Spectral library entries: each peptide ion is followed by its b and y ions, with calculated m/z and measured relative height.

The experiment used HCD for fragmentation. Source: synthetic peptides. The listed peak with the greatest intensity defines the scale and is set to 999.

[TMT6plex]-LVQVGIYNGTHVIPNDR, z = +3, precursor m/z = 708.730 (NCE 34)
175.119	310	y1
343.254	170	b1
425.730	300	y7^2
442.323	170	b2
501.242	999	y4
504.765	80	y9^2
561.786	90	y10^2
570.381	330	b3
614.326	659	y5
643.318	110	y11^2
669.450	170	b4
699.860	60	y12^2
706.398	519	b11^2
713.394	619	y6
726.471	679	b5
755.933	300	b12^2
812.475	180	b13^2
839.555	519	b6
850.453	340	y7
951.501	70	y8
975.536	80	b16^2
1002.619	160	b7
1008.522	160	y9
1116.661	80	b8
1122.565	180	y10
1173.683	60	b9
1274.731	170	b10
1285.628	120	y11
1455.734	30	y13

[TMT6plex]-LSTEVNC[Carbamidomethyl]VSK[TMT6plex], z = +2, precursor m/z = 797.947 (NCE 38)
343.254	949	b1
376.276	649	y1
430.286	549	b2
463.308	999	y2
531.334	330	b3
562.376	310	y3
660.377	999	b4
722.407	320	y4
759.445	380	b5
836.450	440	y5
873.488	310	b6
935.518	220	y6
1033.519	230	b7
1064.561	110	y7
1132.587	90	b8
1165.608	60	y8
1219.619	50	b9
1252.641	190	y9

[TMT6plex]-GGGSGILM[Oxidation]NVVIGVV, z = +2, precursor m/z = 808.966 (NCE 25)
217.155	125	y2
274.176	250	y3
387.260	375	y4
486.329	375	y5
658.372	500	b6
771.456	749	b7
918.492	624	b8
1032.535	375	b9
1131.603	999	b10
1230.671	999	b11
1343.755	125	b12
1400.777	125	b13

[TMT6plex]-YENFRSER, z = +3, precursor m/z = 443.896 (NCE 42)
175.119	999	y1
304.162	130	y2
347.685	100	y5^2
391.194	789	y3
393.234	819	b1
404.707	210	y6^2
469.228	190	y7^2
470.248	100	b5^2
522.276	649	b2
578.285	80	b7^2
636.319	410	b3
783.387	140	b4

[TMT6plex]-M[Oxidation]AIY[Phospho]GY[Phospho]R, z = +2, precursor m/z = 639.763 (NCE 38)
175.119	999	y1
377.206	260	b1
418.149	140	y2
448.243	210	b2
475.170	240	y3
561.327	190	b3
718.200	270	y4
804.356	110	b4
831.284	180	y5
861.378	70	b5
902.321	589	y6
1104.408	50	b6